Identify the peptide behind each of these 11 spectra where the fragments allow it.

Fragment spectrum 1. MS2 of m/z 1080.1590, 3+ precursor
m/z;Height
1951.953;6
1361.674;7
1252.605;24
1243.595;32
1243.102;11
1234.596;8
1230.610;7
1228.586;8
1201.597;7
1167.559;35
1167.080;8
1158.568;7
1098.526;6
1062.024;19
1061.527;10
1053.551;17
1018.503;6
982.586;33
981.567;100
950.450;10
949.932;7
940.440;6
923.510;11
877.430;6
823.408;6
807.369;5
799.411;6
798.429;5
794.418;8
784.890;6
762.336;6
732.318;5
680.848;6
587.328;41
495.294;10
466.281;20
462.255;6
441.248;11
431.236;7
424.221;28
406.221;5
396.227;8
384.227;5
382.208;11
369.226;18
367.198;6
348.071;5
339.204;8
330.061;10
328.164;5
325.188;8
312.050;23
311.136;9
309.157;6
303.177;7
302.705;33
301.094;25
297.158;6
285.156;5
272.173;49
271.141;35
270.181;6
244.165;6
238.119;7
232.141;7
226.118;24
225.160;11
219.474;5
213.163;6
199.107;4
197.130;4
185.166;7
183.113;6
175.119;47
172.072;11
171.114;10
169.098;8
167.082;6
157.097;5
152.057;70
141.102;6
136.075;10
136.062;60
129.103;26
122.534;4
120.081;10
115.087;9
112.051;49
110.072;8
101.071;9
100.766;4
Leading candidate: LGVNGVTS(ph)PNGSNSNLRPSSS(ph)PTGPNGVQAGR [40%] / LGVNGVTS(ph)PNGS(ph)NSNLRPSSSPTGPNGVQAGR [10%] / LGVNGVTS(ph)PNGSNSNLRPSS(ph)SPTGPNGVQAGR [10%] / LGVNGVTS(ph)PNGSNS(ph)NLRPSSSPTGPNGVQAGR [10%]
The site of the modification is ambiguous.
Labelled peaks (top candidate):
101.071	Q immonium
171.114	b2
175.119	y1
232.141	y2
270.181	b3
303.177	y3
367.198	b4-NH3
384.227	b4
424.221	b5-NH3
431.236	y4
441.248	b5
587.328	y6
798.429	y8
1053.551	y11
1061.527	y22-H3PO4++
1062.024	y22-H3PO4++ iso1
1167.080	y24-H3PO4++

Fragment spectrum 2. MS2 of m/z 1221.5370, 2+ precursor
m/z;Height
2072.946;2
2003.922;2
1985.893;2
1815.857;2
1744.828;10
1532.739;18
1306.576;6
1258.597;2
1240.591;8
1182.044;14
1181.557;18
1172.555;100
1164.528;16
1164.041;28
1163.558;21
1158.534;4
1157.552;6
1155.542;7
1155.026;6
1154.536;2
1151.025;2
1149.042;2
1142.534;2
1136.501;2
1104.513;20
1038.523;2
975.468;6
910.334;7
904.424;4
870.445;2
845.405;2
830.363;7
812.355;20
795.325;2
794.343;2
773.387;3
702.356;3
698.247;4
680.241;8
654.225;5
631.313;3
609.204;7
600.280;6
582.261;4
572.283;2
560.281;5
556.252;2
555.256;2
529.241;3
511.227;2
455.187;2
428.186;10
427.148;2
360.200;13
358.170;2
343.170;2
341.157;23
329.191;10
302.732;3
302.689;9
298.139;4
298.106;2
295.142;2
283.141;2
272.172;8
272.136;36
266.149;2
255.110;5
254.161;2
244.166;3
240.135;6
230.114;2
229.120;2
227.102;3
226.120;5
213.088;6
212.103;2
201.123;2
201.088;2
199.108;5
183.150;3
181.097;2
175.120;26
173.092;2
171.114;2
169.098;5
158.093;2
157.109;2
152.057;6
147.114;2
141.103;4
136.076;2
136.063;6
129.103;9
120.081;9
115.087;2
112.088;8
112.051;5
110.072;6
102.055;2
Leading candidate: RDS(ph)STAPDLISDEAMAAAAEANR [95%] / RDSS(ph)TAPDLISDEAMAAAAEANR [5%]
The site of the modification is ambiguous.
Modified residues: phosphorylation on S3 | Theoretical neutral mass: 2441.0530 Da | Order not shown by the fragments: R1-D2, S4-T5, P7-D8, S11-D12, A19-E20, A21-N22
Labelled peaks (top candidate):
102.055	E immonium
112.088	R-NH3 immonium
141.103	int(AP-CO)
157.109	y1-H2O
158.093	y1-NH3
169.098	int(AP)
173.092	int(TA)
175.120	y1
201.088	int(EA)
201.123	int(IS)
213.088	int(PD)
229.120	int(DL)
255.110	b2-NH3
272.136	b2
341.157	b3-H3PO4
343.170	y3-NH3
360.200	y3
428.186	b4-H3PO4
529.241	b5-H3PO4
560.281	y5
600.280	b6-H3PO4
609.204	b5-H2O
631.313	y6
680.241	b6-H2O
698.247	b6
702.356	y7
773.387	y8
812.355	b8-H3PO4
904.424	y9
910.334	b8
975.468	y10
1038.523	b10-H3PO4
1104.513	y11
1136.501	b10
1172.555	precursor-H3PO4++
1240.591	b12-H3PO4
1306.576	y13
1532.739	y15
1744.828	y17
1815.857	y18
2003.922	y20
2072.946	y21-H3PO4

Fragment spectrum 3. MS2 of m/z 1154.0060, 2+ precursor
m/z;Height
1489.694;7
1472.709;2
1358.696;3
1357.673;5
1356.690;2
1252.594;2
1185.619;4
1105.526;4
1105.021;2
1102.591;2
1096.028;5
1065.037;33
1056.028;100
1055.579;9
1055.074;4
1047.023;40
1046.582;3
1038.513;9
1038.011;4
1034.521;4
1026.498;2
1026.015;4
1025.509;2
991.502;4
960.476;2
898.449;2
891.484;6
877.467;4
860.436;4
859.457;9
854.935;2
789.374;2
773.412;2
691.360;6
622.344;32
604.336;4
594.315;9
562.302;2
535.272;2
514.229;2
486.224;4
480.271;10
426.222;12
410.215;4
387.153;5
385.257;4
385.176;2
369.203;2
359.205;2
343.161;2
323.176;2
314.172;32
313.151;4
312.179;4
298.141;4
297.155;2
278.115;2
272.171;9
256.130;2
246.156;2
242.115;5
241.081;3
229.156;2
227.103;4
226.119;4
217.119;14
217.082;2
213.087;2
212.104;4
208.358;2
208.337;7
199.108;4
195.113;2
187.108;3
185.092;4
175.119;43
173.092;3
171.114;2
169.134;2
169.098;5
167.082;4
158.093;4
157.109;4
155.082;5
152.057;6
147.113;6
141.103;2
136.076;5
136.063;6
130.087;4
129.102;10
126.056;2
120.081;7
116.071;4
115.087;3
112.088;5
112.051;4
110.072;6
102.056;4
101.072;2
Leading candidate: ESVS(ph)FYNTVSRPAS(ph)PVGGHR [80%] / ES(ph)VSFYNTVSRPAS(ph)PVGGHR [5%]
The site of the modification is ambiguous.
Labelled peaks (top candidate):
102.056	a1
110.072	H immonium
112.088	R-NH3 immonium
120.081	F immonium
136.076	Y immonium
157.109	y1-H2O
158.093	y1-NH3
175.119	y1
217.082	b2
298.141	b3-H2O
312.179	y2
369.203	y3
385.176	b4-H3PO4
426.222	y4
622.344	y6
691.360	y7-H3PO4
859.457	y9-H3PO4
1102.591	y11-H3PO4
1105.021	precursor-H3PO4++
1105.526	precursor-H3PO4++ iso1
1252.594	b11-H3PO4

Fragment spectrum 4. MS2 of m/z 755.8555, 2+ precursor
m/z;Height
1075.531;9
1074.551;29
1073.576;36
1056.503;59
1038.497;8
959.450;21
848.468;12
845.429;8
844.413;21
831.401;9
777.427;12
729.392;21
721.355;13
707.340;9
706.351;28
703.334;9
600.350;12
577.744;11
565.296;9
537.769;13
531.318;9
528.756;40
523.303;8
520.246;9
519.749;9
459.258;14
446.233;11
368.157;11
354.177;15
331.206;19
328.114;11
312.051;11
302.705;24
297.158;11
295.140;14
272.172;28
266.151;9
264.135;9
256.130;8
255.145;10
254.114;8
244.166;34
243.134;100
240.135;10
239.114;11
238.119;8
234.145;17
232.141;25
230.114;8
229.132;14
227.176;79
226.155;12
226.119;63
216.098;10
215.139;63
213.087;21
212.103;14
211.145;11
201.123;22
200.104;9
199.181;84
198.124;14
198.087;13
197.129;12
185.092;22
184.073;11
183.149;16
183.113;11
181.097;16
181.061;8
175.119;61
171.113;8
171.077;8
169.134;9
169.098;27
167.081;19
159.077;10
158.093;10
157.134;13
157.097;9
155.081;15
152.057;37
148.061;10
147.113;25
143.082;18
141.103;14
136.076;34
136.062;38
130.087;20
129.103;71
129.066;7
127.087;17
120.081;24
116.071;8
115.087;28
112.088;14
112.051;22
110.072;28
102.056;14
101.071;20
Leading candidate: AAS(ph)QPQAASFSLPR [90%]
Modified residues: phosphorylation on S3 | Theoretical neutral mass: 1509.6977 Da | Order not shown by the fragments: S3-Q4, P5-Q6, A8-L12
Labelled peaks:
101.071	Q immonium
112.088	R-NH3 immonium
115.087	a2
120.081	F immonium
143.082	b2
158.093	y1-NH3
175.119	y1
212.103	b3-H3PO4
255.145	y2-NH3
272.172	y2
777.427	y7
848.468	y8
1073.576	y10

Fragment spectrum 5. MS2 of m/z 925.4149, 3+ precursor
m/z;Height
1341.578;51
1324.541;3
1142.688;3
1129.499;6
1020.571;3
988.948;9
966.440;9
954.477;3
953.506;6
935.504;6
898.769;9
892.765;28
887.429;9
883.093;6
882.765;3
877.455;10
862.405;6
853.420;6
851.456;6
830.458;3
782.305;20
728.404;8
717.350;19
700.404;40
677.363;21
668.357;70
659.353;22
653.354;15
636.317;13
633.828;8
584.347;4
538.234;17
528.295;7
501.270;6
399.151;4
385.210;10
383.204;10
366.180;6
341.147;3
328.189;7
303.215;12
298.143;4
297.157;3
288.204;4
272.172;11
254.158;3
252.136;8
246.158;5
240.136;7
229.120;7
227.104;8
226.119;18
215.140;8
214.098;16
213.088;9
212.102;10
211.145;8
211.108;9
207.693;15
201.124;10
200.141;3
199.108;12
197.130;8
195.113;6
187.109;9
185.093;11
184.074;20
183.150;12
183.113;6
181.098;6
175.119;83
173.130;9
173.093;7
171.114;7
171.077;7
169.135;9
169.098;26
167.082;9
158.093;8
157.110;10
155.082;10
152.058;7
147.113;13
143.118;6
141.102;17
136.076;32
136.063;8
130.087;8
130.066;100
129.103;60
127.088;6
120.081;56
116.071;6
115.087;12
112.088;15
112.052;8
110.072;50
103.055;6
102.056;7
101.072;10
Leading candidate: RHEDEDLAYPDPERPSS(ph)PSLLDR [80%] / RHEDEDLAYPDPERPS(ph)SPSLLDR [10%]
The site of the modification is ambiguous.
Labelled peaks (top candidate):
102.056	E immonium
110.072	H immonium
112.088	R-NH3 immonium
136.076	Y immonium
157.110	y1-H2O
158.093	y1-NH3
175.119	y1
383.204	int(PER)
385.210	y7-H3PO4++
538.234	b4
668.357	y12-H3PO4++
700.404	y6
717.350	y12++
782.305	b6
862.405	b14++
892.765	precursor-H3PO4+++
953.506	y9-H3PO4
966.440	b8
988.948	b17-H3PO4++
1129.499	b9
1324.541	b11-NH3
1341.578	b11

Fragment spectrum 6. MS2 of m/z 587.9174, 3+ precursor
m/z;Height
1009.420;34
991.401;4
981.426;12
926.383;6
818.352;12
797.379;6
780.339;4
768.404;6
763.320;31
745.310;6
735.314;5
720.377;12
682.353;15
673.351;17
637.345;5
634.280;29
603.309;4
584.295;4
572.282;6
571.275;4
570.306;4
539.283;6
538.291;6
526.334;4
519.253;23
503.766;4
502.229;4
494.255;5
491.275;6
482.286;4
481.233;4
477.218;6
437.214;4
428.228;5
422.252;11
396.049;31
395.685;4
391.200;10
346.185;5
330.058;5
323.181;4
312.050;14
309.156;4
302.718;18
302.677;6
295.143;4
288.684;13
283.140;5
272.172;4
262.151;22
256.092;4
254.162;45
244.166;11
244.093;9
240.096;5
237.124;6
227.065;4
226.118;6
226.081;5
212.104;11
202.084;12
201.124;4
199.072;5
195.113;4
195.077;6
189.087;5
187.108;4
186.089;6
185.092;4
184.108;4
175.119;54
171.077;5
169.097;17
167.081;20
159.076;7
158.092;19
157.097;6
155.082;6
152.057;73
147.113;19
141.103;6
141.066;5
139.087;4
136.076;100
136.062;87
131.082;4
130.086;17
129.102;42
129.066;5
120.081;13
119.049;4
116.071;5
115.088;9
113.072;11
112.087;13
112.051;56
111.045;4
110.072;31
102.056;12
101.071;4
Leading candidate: RPS(ph)VSAGTYEDQESR [55%] / RPSVS(ph)AGTYEDQESR [40%]
The site of the modification is ambiguous.
Labelled peaks (top candidate):
101.071	Q immonium
102.056	E immonium
112.087	R-NH3 immonium
136.076	Y immonium
158.092	y1-NH3
175.119	y1
254.162	b2
262.151	y2
323.181	b3-H3PO4
391.200	y3
422.252	b4-H3PO4
502.229	y4-NH3
519.253	y4
634.280	y5
637.345	b7-H3PO4
735.314	b7
745.310	y6-H2O
763.320	y6
818.352	b8-H2O
926.383	y7
981.426	b9-H2O
1009.420	y8-H2O

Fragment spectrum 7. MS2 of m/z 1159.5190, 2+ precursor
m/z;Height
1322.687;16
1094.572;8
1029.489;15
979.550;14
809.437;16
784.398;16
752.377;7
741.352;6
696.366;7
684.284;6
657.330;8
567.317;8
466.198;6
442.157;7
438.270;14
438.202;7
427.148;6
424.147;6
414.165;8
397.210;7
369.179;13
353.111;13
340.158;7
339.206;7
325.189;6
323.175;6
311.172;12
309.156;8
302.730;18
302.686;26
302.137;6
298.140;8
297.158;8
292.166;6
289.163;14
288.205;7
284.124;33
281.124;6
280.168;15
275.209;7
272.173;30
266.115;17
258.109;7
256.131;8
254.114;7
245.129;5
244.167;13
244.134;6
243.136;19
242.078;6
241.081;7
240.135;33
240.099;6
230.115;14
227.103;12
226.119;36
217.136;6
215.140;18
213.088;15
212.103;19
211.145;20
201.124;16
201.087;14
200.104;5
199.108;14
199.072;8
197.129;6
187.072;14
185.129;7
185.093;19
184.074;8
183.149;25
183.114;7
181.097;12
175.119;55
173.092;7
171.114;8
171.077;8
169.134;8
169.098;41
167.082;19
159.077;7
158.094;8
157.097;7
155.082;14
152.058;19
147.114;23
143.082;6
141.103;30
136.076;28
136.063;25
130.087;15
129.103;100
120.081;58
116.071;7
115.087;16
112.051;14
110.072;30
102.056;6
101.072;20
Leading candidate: IEGS(ph)DAEDVDLDAVLEEYKK [90%]
Modified residues: phosphorylation on S4 | Theoretical neutral mass: 2317.0250 Da | Order not shown by the fragments: I1-E2, G3-V9, D10-L11, A13-V14
Labelled peaks:
102.056	E immonium
129.103	y1-H2O
130.087	y1-NH3
136.076	Y immonium
147.114	y1
215.140	a2
243.136	b2
275.209	y2
369.179	b4-H3PO4
438.270	y3
567.317	y4
684.284	b7-H3PO4
696.366	y5
809.437	y6
979.550	y8
1094.572	y9
1322.687	y11

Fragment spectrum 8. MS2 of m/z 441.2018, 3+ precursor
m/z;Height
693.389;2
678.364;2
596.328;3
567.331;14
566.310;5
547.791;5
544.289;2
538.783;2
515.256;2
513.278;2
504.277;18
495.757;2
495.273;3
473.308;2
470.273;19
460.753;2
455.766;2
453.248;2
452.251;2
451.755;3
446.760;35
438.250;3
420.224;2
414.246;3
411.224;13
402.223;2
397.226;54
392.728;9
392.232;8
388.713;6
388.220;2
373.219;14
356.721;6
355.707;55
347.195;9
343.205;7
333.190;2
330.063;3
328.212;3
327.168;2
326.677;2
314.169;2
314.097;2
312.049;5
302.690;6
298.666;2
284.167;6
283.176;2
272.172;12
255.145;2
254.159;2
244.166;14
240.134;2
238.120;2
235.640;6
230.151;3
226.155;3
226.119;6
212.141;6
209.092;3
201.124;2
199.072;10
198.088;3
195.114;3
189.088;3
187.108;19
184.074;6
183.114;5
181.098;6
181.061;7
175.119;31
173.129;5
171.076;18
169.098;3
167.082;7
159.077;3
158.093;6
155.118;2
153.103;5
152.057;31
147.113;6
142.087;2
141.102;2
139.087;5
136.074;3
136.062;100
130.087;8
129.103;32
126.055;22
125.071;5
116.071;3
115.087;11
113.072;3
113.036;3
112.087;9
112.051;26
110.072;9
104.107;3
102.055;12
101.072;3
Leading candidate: ESDVT(ph)PNRAPR [99%]
Modified residues: phosphorylation on T5 | Theoretical neutral mass: 1320.5823 Da | Order not shown by the fragments: E1-T5, P6-R8
Labelled peaks:
102.055	a1
112.087	R-NH3 immonium
158.093	y1-NH3
175.119	y1
189.088	a2
199.072	b2-H2O
254.159	y2-H2O
255.145	y2-NH3
272.172	y2
298.666	y5-NH3++
314.097	b3-H2O
343.205	y3
347.195	y6-NH3++
355.707	y6++
397.226	y7-H3PO4++
446.760	y8-H3PO4++
504.277	y9-H3PO4++
547.791	y10-H3PO4++
596.328	y5-NH3

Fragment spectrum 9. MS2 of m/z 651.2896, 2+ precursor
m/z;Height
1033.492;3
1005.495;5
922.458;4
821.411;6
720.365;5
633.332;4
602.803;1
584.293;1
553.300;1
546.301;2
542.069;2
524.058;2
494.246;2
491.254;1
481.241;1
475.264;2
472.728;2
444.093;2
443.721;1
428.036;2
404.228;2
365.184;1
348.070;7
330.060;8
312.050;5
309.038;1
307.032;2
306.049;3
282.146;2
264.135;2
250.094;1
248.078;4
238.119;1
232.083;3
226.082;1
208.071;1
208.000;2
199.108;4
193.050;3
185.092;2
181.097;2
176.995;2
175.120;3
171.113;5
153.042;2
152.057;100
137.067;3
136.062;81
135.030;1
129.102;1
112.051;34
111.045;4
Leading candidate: TPT(ph)TTSSAASAAR [75%] / T(ph)PTTTSSAASAAR [15%]
The site of the modification is ambiguous.
Labelled peaks (top candidate):
171.113	a2
175.120	y1
181.097	b2-H2O
199.108	b2
282.146	b3-H3PO4
404.228	y4
475.264	y5
546.301	y6
633.332	y7
720.365	y8
821.411	y9
922.458	y10
1005.495	y11-H3PO4

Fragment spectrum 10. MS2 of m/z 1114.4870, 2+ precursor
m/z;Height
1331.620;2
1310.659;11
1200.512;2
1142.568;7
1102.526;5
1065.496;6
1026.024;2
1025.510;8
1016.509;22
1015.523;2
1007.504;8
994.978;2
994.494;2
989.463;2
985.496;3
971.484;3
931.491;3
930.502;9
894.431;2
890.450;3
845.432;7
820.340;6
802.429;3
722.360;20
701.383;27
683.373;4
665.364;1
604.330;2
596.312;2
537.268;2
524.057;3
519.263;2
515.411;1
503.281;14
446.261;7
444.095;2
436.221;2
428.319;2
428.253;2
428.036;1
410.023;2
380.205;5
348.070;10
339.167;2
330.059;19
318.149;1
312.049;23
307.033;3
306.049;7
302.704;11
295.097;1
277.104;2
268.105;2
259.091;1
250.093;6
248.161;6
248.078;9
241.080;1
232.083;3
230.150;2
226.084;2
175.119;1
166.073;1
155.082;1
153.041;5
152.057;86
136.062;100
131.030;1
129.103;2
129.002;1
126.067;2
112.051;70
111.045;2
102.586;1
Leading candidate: T(ph)TASPRGS(ph)PAPDGATPTGPTTK [55%] / TTAS(ph)PRGS(ph)PAPDGATPTGPTTK [25%] / TT(ph)ASPRGS(ph)PAPDGATPTGPTTK [15%]
The site of the modification is ambiguous.
Labelled peaks (top candidate):
129.103	y1-H2O
230.150	y2-H2O
248.161	y2
428.253	y4-H2O
446.261	y4
503.281	y5
596.312	b6-H3PO4
604.330	y6
683.373	y7-H2O
701.383	y7
802.429	y8
820.340	b8-H3PO4
845.432	y18-H3PO4++
1065.496	precursor-H3PO4++
1142.568	y12
1200.512	b12-H3PO4
1310.659	y14

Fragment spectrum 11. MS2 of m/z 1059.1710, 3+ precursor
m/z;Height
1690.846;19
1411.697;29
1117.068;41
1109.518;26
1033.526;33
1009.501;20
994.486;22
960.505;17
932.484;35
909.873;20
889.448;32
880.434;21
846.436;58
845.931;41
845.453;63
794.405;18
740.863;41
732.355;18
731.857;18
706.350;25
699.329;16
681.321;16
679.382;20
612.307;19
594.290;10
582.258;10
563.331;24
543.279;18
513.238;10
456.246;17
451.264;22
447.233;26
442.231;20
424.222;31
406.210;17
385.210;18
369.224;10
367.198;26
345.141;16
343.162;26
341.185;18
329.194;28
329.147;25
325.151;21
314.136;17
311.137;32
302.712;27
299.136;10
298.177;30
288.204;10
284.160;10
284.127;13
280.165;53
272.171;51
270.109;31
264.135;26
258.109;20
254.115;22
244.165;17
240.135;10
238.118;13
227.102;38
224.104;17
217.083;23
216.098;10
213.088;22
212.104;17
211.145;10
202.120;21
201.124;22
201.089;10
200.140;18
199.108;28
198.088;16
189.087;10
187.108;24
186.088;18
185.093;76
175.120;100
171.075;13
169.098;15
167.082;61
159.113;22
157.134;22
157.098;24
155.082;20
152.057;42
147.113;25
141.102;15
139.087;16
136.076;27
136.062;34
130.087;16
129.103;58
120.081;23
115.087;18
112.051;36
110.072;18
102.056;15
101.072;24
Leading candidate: GSPSLSTSQPSSAISPLS(ph)PSGHTSPSTLSANR [90%]
Modified residues: phosphorylation on S18 | Theoretical neutral mass: 3174.4830 Da | Order not shown by the fragments: G1-S4, S6-S18, P19-H22, P25-L28, S29-N31
Labelled peaks:
101.072	Q immonium
110.072	H immonium
175.120	y1
224.104	b3-H2O
280.165	int(PSL-H2O)
298.177	int(PSL)
311.137	b4-H2O
329.147	b4
343.162	int(PSSA)
385.210	int(SPSL)
424.222	b5-H2O
442.231	b5
447.233	y4
456.246	int(PSSAI)
543.279	int(PSSAIS)
612.307	b7-H2O
699.329	b8-H2O
706.350	y14++
740.863	y15-H3PO4++
845.453	y8
845.931	y17-H3PO4++
846.436	y17-H3PO4++ iso1
889.448	y18-H3PO4++
932.484	y9
1033.526	y10
1117.068	y23-H3PO4++
1411.697	y14
1690.846	y17-H3PO4

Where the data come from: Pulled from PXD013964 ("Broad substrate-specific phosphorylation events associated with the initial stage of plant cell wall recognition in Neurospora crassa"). Organism: Neurospora crassa. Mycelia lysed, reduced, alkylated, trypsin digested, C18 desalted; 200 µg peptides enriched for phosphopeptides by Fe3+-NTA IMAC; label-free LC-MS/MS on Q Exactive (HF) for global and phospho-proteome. Digestion: trypsin.